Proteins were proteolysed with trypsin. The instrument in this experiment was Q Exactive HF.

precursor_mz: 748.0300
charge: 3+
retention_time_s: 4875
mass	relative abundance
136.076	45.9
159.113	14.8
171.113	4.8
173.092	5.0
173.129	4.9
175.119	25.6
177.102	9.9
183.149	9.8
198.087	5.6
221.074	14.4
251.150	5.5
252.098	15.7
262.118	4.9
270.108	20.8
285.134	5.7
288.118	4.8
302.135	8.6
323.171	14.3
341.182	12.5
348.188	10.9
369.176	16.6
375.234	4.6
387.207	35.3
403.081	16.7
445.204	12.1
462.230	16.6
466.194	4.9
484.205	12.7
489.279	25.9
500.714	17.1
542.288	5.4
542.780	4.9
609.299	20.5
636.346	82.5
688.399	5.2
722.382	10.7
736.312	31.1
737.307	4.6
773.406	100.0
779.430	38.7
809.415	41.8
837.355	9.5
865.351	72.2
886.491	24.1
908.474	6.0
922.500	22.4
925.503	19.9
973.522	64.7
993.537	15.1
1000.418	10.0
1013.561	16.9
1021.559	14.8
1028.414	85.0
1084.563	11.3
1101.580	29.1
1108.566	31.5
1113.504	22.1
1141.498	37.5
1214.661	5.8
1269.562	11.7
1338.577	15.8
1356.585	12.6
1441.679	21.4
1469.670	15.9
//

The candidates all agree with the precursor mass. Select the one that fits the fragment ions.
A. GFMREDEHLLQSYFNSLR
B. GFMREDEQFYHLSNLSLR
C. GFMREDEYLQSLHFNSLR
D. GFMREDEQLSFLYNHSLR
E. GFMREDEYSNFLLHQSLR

(C)
Matched b and y fragment ions: 6 for A, 4 for B, 17 for C, 4 for D and 6 for E.

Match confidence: 99%
Fragment ions:
- y1 +R, 175.119
- y3 +SL, 375.234
- y4 +N, 489.279
- y5 +F, 636.346
- y6 +H, 773.406
- y6²⁺, 387.207
- y7 +L, 886.491
- y8 +S, 973.522
- y9 +Q, 1101.580
- y10 +L, 1214.661
- b6, 736.312
- b7 +E, 865.351
- b8 +Y, 1028.414
- b9 +L, 1141.498
- b10 +Q, 1269.562
- b11 +S, 1356.585
- b12 +L, 1469.670
- y9-NH3, 1084.563
- y9-H2O²⁺, 542.288
- y9-NH3²⁺, 542.780
- b11-H2O, 1338.577
- a2, 177.102
- a7, 837.355
- a8, 1000.418
- a9, 1113.504
- a12, 1441.679
- LH internal, 251.150
- FN internal, 262.118
- HF internal, 285.134
- imm(Y), 136.076